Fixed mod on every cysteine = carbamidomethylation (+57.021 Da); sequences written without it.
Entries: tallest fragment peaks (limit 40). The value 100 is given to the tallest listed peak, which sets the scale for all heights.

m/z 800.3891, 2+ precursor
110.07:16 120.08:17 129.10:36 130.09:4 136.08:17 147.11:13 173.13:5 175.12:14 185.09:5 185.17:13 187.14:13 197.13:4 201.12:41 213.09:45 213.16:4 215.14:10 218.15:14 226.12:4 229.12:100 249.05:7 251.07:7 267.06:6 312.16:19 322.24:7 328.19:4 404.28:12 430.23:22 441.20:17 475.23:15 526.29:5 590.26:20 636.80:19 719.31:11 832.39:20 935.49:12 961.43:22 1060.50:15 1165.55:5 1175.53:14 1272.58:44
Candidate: VEVPDVELECPDAK
Est. probability: 90%
Modified residues: only the fixed ones | Elemental formula: C68H110N16O26S | Precursor mass error: +8.7 ppm | Matched intensity: 72% | Bonds covered: 11 of 13 | Species: Homo sapiens | Observed mass: 1598.764 Da | Residues whose order the peaks leave open: V1-E2, P11-D12
Fragment matches: b2 (229.12), internal PD (213.09), y11 (1272.58), a2 (201.12), y1-H2O (129.10), y8 (961.43), y4 (430.23), y7 (832.39), y5 (590.26), y11++ (636.80), internal VPD (312.16), internal EVPD (441.20), y9 (1060.50), y2 (218.15), y10 (1175.53), y1 (147.11), y6 (719.31), internal PD-CO (185.09), y1-NH3 (130.09), internal VP (197.13), b3 (328.19)

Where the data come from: Organism of origin: Homo sapiens. Sample conditions: material: colon mucosa biopsy; clinical group: rheumatoid arthritis, gastrointestinal healthy; method: label-free LC-MS/MS, Q Exactive Plus, positive DDA. Fragmentation | HCD.